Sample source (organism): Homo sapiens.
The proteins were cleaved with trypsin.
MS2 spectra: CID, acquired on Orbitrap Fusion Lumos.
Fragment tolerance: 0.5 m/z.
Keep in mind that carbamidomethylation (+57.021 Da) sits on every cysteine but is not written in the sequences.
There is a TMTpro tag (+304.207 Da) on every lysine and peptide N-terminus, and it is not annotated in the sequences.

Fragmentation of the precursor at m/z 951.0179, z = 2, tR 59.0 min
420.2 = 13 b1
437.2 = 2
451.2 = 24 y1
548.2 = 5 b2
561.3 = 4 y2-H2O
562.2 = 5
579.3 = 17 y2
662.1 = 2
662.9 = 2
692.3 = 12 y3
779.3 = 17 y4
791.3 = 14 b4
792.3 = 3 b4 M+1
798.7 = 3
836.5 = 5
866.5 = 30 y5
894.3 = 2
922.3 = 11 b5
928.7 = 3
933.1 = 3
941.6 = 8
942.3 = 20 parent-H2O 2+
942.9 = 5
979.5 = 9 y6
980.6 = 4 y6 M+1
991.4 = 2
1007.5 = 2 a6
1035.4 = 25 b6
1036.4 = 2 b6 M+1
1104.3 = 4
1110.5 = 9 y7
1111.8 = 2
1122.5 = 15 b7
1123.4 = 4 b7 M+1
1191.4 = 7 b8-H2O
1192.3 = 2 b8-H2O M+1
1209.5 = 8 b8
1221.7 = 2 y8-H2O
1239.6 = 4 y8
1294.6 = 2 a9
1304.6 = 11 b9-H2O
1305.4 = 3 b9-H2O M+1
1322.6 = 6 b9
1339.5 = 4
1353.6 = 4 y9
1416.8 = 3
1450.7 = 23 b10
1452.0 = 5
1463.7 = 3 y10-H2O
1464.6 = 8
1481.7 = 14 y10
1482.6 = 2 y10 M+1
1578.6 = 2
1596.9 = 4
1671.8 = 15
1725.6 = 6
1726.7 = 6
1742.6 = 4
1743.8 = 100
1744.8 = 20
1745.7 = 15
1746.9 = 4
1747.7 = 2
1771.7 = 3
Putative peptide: DQNEMLSSLQK (prob. 99%)
Formula: C68[13C]14H139N17[15N]4O27S
Precursor error: -0.5 ppm
Intensity explained: 57%
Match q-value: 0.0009
Source protein: Dystrophin (DMD, P11532)
Location: 592-602
Taxon: Homo sapiens
Order taken from the database: none